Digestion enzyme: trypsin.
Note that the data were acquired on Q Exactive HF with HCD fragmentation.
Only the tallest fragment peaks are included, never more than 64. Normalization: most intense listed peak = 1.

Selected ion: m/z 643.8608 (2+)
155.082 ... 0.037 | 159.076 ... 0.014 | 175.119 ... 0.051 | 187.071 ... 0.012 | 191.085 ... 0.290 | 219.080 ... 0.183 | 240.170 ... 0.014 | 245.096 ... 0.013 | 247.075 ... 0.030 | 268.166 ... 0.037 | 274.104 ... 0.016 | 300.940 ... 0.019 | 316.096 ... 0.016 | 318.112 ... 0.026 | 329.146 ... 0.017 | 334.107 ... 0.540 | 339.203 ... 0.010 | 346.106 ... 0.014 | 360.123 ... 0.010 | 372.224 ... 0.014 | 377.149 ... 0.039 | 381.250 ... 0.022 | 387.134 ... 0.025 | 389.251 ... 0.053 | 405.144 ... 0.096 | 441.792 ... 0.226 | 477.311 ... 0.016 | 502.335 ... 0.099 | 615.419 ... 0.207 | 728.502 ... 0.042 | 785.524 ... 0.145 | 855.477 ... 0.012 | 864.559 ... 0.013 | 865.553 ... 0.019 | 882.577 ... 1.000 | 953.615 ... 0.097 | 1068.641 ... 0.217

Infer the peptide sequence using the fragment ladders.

Given a precursor m/z of 643.8608 and a charge of 2+, the neutral mass equals 1285.707 Da.

The y ions, taken from the C-terminus, build up from water plus a proton (19.018):
y1 175.119: +156.101 = R
y(n) 389.251: +214.132 = perhaps L/I + T (order unknown)
y(n) 502.335: +113.084 = L/I
y(n) 615.419: +113.084 = L/I
y(n) 728.502: +113.083 = L/I
y(n) 785.524: +57.022 = G
y(n) 882.577: +97.053 = P
y(n) 953.615: +71.038 = A
y(n) 1068.641: +115.026 = D
End of the y ladder to MH+: 218.07 = perhaps A + M(+15.99), or M + S (order unknown)

b series, N-terminal residue first, counted from a proton (1.007):
b2 219.080: +218.073 = perhaps A + M(+15.99), or M + S (order unknown)
b3 334.107: +115.027 = D
b4 405.144: +71.037 = A

These singly charged ions give only part of the sequence: {218.073}DAPGLLL{214.132}R. Mass does not tell L from I, so L stands for either.

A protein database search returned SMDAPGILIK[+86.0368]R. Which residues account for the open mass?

SM weighs 218.073, for the gap of 218.073.
K[+86.0368] weighs 214.132, for the gap of 214.132.
Whole peptide: calculated 1285.706 Da, measured 1285.707.

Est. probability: 90%
Peak identities: 882.577 y7, 334.107 b3, 191.085 a2, 441.792 y7²⁺, 1068.641 y9, 615.419 y4, 219.080 b2, 785.524 y6, 502.335 y3, 953.615 y8, 405.144 b4, 389.251 y2, 175.119 y1, 728.502 y5, 377.149 a4, 268.166 PGI internal, 155.082 PG internal, 247.075 MD internal, 318.112 MDA internal, 387.134 b4-H2O, 381.250 PGIL internal, 865.553 y7-NH3, 477.311 y8²⁺, 316.096 b3-H2O, 159.076 DA-CO internal, 372.224 y2-NH3, 187.071 DA internal, 339.203 APGI internal